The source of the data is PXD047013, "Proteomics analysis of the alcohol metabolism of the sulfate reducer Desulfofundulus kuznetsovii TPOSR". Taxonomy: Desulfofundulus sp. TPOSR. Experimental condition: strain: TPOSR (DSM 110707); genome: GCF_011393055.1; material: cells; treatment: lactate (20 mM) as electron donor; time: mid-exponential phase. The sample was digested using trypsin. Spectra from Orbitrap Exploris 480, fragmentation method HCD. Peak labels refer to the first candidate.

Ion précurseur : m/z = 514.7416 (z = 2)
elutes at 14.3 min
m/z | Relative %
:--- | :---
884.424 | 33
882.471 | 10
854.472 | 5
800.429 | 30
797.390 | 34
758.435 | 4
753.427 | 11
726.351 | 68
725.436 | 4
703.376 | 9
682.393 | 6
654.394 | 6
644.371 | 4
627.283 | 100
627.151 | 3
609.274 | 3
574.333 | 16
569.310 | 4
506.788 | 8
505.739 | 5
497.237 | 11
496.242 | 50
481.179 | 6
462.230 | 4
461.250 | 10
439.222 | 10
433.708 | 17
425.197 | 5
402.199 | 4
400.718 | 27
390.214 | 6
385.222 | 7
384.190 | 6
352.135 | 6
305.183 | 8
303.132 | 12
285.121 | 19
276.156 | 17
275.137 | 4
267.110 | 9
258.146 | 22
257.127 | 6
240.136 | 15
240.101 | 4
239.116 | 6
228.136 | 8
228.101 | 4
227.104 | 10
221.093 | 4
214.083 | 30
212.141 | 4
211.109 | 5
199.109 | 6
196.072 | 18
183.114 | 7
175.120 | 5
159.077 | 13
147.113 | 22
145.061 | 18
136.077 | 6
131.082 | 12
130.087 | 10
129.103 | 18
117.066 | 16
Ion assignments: 117.07 (a2), 129.10 (y1-H2O), 130.09 (y1-NH3), 131.08 (internal SA-CO), 136.08 (immonium Y), 145.06 (b2), 147.11 (y1), 159.08 (internal SA), 214.08 (b3-H2O), 221.09 (internal GY), 258.15 (y2-H2O), 275.14 (a4), 276.16 (y2), 285.12 (b4-H2O), 303.13 (b4), 352.14 (internal MGY), 384.19 (b5-H2O), 402.20 (b5), 433.71 (y8-H2O++), 439.22 (y3), 481.18 (internal MGYE), 496.24 (y4), 505.74 (precursor-H2O++), 609.27 (y5-H2O), 627.28 (y5), 726.35 (y6), 797.39 (y7), 884.42 (y8)
Best candidate: GSSAVMGYEK - 0.99
Modifications: none | Formula: C43H69N11O16S | Theoretical neutral mass: 1027.4644 Da | Precursor error: +4.1 ppm | Intensity explained: 65% | Bond coverage: 8 of 9 | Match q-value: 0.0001